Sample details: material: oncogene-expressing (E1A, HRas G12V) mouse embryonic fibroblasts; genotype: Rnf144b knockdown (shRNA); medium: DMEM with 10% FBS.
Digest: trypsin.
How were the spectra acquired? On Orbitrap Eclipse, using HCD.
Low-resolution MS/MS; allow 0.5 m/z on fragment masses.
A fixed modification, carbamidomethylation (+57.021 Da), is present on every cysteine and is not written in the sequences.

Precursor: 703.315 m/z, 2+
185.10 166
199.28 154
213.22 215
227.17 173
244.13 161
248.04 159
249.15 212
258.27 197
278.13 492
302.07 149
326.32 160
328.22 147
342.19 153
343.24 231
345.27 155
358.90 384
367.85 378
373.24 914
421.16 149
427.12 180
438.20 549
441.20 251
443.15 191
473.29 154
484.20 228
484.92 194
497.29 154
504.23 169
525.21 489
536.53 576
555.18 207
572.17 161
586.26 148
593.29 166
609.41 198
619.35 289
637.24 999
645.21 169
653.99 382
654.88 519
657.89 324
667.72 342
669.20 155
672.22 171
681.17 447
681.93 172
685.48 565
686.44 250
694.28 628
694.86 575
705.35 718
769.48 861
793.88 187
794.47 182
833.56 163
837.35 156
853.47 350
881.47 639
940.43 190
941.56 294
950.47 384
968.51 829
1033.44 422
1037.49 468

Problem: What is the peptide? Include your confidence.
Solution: RTDYTPFSCMK
Conf.: secure

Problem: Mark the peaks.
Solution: y2 (278.13), y3 (438.20), y4 (525.21), y5 (672.22), y6 (769.48), y8 (1033.44), b2 (258.27), b3 (373.24), b5 (637.24), b6++ (367.85), b7 (881.47), b8 (968.51), b8++ (484.92), y3-NH3 (421.16), b5-H2O (619.35), b8-H2O (950.47), a3 (345.27), parent-H2O++ (694.28)

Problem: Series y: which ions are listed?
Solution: y2, y3, y4, y5, y6 and y8.

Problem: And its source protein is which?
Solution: DNA primase large subunit (Prim2, P33610), residues 359 to 369.